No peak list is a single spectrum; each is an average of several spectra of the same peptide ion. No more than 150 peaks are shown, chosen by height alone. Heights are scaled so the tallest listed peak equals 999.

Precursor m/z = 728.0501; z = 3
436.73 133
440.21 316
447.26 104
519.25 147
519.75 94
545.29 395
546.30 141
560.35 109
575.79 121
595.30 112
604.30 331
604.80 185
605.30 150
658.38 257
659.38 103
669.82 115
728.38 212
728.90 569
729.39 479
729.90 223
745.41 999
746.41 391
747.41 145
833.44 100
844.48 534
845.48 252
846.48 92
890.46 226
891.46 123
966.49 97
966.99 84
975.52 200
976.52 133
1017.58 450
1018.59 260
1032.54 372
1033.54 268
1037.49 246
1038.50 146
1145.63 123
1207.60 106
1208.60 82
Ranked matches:
* HIPVIDGTGM(+15.99)LGMVSIGDVVR (confidence 99%)
PTMs: oxidation on M10 | Intensity explained: 74% | Stretches of unproven order: H1-I2, P3-V4, D6-T8, G17-R21
Fragment annotation:
y5 545.29
y6 658.38
y7 745.41
y8 844.48
y9 975.52
y10 1032.54
y11 1145.63
y19++ 966.49
b4 447.26
b5 560.35
b8 833.44
b9 890.46
b10 1037.49
b10++ 519.25
b11++ 575.79
b12 1207.60
b12++ 604.30
b13++ 669.82
b9-H2O++ 436.73
b12-H2O++ 595.30
b10++ iso1 519.75
y5 iso1 546.30
b12++ iso1 604.80
b12++ iso2 605.30
y6 iso1 659.38
y7 iso1 746.41
y7 iso2 747.41
y8 iso1 845.48
y8 iso2 846.48
b9 iso1 891.46
y19++ iso1 966.99
y9 iso1 976.52
y10 iso1 1033.54
b10 iso1 1038.50
b12 iso1 1208.60

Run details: Taxonomy: Zea mays. Dissociation method: CID.